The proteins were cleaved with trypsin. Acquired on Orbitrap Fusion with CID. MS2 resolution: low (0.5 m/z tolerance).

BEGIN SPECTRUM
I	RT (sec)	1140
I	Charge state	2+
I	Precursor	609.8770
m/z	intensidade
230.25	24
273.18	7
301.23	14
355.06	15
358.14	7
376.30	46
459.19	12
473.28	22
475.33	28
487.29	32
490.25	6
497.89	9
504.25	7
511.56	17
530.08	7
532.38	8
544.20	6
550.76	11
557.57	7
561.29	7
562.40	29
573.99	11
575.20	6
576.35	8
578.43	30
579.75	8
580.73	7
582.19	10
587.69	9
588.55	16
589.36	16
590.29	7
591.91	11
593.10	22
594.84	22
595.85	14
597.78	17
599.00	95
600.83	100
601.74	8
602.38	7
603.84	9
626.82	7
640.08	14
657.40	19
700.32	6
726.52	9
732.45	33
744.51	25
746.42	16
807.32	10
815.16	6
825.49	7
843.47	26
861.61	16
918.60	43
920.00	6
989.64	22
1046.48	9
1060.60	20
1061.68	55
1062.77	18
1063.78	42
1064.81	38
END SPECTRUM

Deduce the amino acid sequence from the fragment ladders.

Precursor: m/z 609.8770; charge: 2+; neutral mass: 1217.739 Da.

y series from the C-terminal end, starting value H2O + H+ (19.018):
y1 376.30: +357.28 = K(+229.16)
y2 475.33: +99.03 = V
y3 562.40: +87.07 = S
y 732.45: +170.05 = tentatively A + V, or G + L/I, order unknown
y 861.61: +129.16 = E
y 918.60: +56.99 = G
Mass difference, last y ion to MH+: 300.15 = A with the terminal +229.16

b series, reading in from the N-terminus, initial value a proton (1.007):
b1 301.23: +300.22 = A with the terminal +229.16
b 487.29: +186.06 = tentatively W, or A + D, or E + G, or S + V, order unknown
b 657.40: +170.11 = tentatively A + V, or G + L/I, order unknown
b 744.51: +87.11 = S
b 843.47: +98.96 = V
MH+ minus water minus the last b ion: 357.27 = K(+229.16)

So far the sequence reads [+229.1629]-AGE[gap 170.11]SVK[+229.1629], with masses in place of the unread parts.

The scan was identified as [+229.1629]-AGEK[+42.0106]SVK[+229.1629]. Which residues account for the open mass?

K[+42.0106] weighs 170.106, for the gap of 170.11.
Peptide mass: 1217.739 Da (calculated).

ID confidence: 0.99
Peaks accounted for: y1 = 376.30, y2 = 475.33, y3 = 562.40, y4 = 732.45, y5 = 861.61, y6 = 918.60, b1 = 301.23, b3 = 487.29, b4 = 657.40, b5 = 744.51, b6 = 843.47, b6-H2O = 825.49, a1 = 273.18, p-H2O^2 = 600.83